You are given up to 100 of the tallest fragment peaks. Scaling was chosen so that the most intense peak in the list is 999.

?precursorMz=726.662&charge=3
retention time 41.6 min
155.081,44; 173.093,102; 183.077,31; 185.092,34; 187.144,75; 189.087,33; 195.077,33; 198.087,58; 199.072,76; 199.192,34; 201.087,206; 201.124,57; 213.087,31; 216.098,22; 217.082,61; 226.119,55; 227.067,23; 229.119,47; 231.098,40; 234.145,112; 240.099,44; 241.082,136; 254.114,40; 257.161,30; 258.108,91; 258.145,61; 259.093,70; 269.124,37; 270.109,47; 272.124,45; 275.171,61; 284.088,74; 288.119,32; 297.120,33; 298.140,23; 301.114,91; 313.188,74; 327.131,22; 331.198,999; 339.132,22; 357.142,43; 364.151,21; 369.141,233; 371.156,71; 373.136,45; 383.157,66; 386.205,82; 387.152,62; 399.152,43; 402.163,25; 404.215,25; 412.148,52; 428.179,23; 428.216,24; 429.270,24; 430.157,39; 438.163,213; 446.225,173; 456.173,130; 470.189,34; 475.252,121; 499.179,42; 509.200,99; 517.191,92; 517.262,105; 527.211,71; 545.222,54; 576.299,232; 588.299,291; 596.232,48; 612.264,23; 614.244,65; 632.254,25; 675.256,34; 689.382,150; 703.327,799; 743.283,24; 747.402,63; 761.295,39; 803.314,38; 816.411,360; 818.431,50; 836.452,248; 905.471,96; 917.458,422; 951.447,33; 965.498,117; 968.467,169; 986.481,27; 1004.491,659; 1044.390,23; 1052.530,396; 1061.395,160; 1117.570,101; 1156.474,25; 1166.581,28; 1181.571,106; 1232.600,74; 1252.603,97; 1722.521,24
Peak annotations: 185.092 = internal-PS | 189.087 = internal-ST | 198.087 = internal-QS-18 | 199.072 = internal-SE-18 | 201.124 = internal-LS | 213.087 = internal-DP | 216.098 = internal-QS | 217.082 = internal-SE | 229.119 = internal-DL | 231.098 = a(2) | 234.145 = y(2) | 240.099 = internal-EQ-18 | 241.082 = b(2)-18 | 258.108 = internal-EQ | 259.093 = b(2) | 270.109 = internal-ASE-18 | 288.119 = internal-ASE | 301.114 = internal-GQD | 313.188 = y(3)-18 | 331.198 = y(3) | 369.141 = b(3)-18 | 371.156 = internal-ADPS | 373.136 = internal-DAAD | 387.152 = b(3) | 402.163 = internal-SEGQ | 428.216 = y(4)-18 | 430.157 = internal-EGQD | 446.225 = y(4) | 456.173 = b(4)-18 | 517.262 = y(5) | 527.211 = b(5)-18 | 545.222 = b(5) | 588.299 = y(6) | 614.244 = b(6)-18 | 632.254 = b(6) | 703.327 = y(7) | 743.283 = b(7)-18 | 761.295 = b(7) | 816.411 = y(8) | 917.458 = y(9) | 951.447 = y(19)-18^2+ | 986.481 = y(10)-18 | 1004.491 = y(10) | 1061.395 = b(10) | 1117.570 = y(11) | 1156.474 = b(11)-18 | 1232.600 = y(12)
Best hit: EEQSASEGQDLSTIDAADPSK (99%)
Matched intensity: 61%
Bond coverage: 16 of 20
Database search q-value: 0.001
Protein: Flagellar filament outer layer protein FlaA (FUT82_03555, A0A0B7GZY4)
Position in protein: 22-42
Neutral mass: 2176.964 Da
Specificity: one end was not made by the enzyme
Order taken from the database: S4-A5, G8-Q9, S20-K21

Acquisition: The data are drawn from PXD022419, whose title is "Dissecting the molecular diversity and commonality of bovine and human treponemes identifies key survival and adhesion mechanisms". Experimental condition: organism: Treponema phagedenis; material: cell pellet. Proteins were subjected to digestion with trypsin. The instrument used was Q Exactive.